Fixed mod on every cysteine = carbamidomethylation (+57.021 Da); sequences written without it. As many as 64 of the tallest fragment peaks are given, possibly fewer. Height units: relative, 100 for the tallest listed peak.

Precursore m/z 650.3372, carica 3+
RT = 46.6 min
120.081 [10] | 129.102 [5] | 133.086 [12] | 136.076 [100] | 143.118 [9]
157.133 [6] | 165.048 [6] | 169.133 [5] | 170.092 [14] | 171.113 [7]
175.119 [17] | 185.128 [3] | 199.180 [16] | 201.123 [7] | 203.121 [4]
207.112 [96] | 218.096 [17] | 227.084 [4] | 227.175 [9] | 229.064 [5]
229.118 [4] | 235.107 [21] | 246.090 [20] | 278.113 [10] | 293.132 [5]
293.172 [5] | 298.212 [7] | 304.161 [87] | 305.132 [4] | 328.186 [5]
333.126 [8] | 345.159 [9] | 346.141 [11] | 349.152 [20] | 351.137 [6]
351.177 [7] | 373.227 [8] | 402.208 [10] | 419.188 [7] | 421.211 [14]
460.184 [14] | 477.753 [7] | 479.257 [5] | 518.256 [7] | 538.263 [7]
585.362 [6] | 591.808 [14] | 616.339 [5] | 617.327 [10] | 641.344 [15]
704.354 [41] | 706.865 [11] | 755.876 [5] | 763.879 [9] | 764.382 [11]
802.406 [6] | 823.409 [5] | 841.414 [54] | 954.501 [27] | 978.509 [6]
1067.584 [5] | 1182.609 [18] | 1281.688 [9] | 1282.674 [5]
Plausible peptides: {"GLCSPRPNILHLDVDSR": "strong"}
Calculated monoisotopic mass: 1947.9949 Da
Mass error: -2.6 ppm
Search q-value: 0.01
Protein: Integrin alpha-7 (ITGA7, Q13683)
Protein positions: 937-953
Precursor neutral mass: 1947.990 Da
Fragment ions: 175.119 -> y1 | 704.354 -> y6 | 841.414 -> y7 | 421.211 -> y7^2+ | 954.501 -> y8 | 477.753 -> y8^2+ | 1067.584 -> y9 | 171.113 -> b2 | 823.409 -> y7-H2O | 143.118 -> a2 | 328.186 -> int LDV

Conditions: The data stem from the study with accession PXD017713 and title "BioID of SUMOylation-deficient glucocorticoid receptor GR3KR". The sample originates from Homo sapiens. Sample conditions: strain: Flp-In 293 T-REx; material: cells; genotype: BirA*-GR3KR SUMOylation-deficient glucocorticoid receptor (K277,293,703R), tetracycline-inducible; treatment: vehicle (ethanol); time: 6 h; extract: Strep-Tactin biotin pull-down. Protease: trypsin. Instrument: LTQ Orbitrap Elite (fragmentation by HCD).